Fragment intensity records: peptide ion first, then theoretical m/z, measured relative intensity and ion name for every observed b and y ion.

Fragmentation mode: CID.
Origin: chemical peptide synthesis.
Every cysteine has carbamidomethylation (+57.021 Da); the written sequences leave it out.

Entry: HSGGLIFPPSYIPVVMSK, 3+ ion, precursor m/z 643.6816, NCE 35
BEGIN PEAKS
234.145  1 y(2)
282.120  3 b(3)
330.691  2 y(6)^2
339.141  2 b(4)
356.692  4 b(7)^2
387.233  2 y(7)^2
405.219  10 b(8)^2
452.225  3 b(5)
453.745  2 b(9)^2
464.254  2 y(4)
468.765  1 y(8)^2
497.261  7 b(10)^2
512.281  1 y(9)^2
560.807  3 y(10)^2
563.322  1 y(5)
565.309  13 b(6)
578.793  7 b(11)^2
609.334  100 y(11)^2
635.335  53 b(12)^2
660.375  16 y(6)
682.868  13 y(12)^2
683.861  3 b(13)^2
712.378  78 b(7)
739.410  1 y(13)^2
773.459  7 y(7)
782.930  2 b(15)^2
795.952  2 y(14)^2
809.430  5 b(8)
848.450  5 b(16)^2
852.973  1 y(16)^2
891.966  4 b(17)^2
936.522  7 y(8)
993.515  2 b(10)
1023.554  2 y(9)
1120.607  5 y(10)
1156.579  1 b(11)
1217.660  2 y(11)
END PEAKS

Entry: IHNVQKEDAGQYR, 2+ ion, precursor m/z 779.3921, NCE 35
BEGIN PEAKS
251.150  27 b(2)
338.182  10 y(2)
365.193  29 b(3)
464.262  27 b(4)
466.241  4 y(3)
523.262  6 y(4)
547.765  18 y(9)^2
594.299  100 y(5)
654.321  82 y(11)^2
692.336  10 b(12)^2
709.326  35 y(6)
720.415  6 b(6)
722.850  31 y(12)^2
838.369  33 y(7)
849.458  6 b(7)
964.485  67 b(8)
966.464  37 y(8)
1035.522  6 b(9)
1094.522  65 y(9)
1193.591  31 y(10)
1220.602  14 b(11)
1307.634  51 y(11)
1444.693  4 y(12)
END PEAKS

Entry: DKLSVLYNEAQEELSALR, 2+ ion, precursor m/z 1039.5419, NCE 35
BEGIN PEAKS
357.213  7 b(3)
359.240  5 y(3)
444.245  5 b(4)
446.272  17 y(4)
508.772  5 y(9)^2
531.777  2 b(9)^2
543.314  15 b(5)
559.356  15 y(5)
567.295  1 b(10)^2
573.293  1 y(10)^2
630.315  1 y(11)^2
631.325  2 b(11)^2
656.398  16 b(6)
688.399  19 y(6)
711.847  2 y(12)^2
760.367  1 b(13)^2
768.389  3 y(13)^2
816.909  3 b(14)^2
817.441  22 y(7)
819.461  22 b(7)
860.425  1 b(15)^2
861.439  2 y(15)^2
895.944  4 b(16)^2
917.981  4 y(16)^2
933.504  9 b(8)
945.500  24 y(8)
952.486  3 b(17)^2
982.028  63 y(17)^2
1016.537  61 y(9)
1062.547  10 b(9)
1133.584  12 b(10)
1145.580  31 y(10)
1259.623  82 y(11)
1261.642  12 b(11)
1390.685  9 b(12)
1422.686  100 y(12)
1519.728  10 b(13)
1535.770  76 y(13)
1632.812  11 b(14)
1634.838  15 y(14)
1719.844  5 b(15)
1721.870  22 y(15)
1790.881  4 b(16)
1834.954  4 y(16)
1903.965  8 b(17)
END PEAKS